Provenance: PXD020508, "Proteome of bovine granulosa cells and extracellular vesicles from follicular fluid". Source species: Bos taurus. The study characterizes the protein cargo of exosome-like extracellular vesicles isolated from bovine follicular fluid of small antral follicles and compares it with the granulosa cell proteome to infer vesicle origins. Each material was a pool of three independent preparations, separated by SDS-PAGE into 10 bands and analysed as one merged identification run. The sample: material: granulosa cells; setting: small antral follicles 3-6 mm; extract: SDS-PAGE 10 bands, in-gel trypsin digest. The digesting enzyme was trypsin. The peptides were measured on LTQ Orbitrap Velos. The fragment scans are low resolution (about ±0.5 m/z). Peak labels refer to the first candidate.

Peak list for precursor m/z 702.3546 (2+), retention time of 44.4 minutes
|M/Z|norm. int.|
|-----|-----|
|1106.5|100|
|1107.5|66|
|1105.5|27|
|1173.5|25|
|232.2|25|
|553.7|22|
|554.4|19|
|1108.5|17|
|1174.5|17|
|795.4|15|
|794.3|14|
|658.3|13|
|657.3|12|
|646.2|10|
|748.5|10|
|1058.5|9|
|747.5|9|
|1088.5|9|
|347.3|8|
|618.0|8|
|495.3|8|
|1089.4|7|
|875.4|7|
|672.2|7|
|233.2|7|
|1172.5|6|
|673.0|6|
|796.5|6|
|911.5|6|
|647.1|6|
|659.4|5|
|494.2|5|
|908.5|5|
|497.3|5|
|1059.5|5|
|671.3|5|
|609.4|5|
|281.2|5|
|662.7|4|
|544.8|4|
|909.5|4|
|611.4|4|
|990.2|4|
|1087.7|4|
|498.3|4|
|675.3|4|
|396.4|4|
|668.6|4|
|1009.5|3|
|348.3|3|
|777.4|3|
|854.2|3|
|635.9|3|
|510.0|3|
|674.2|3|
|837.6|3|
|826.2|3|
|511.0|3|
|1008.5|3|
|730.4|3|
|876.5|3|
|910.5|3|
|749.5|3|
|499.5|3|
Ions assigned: 1009.5: y9 | 908.5: b8 | 795.4: y7 or b7
Sequences that fit:
1. AWHDVDALFTTK 0.70
2. anything else 0.30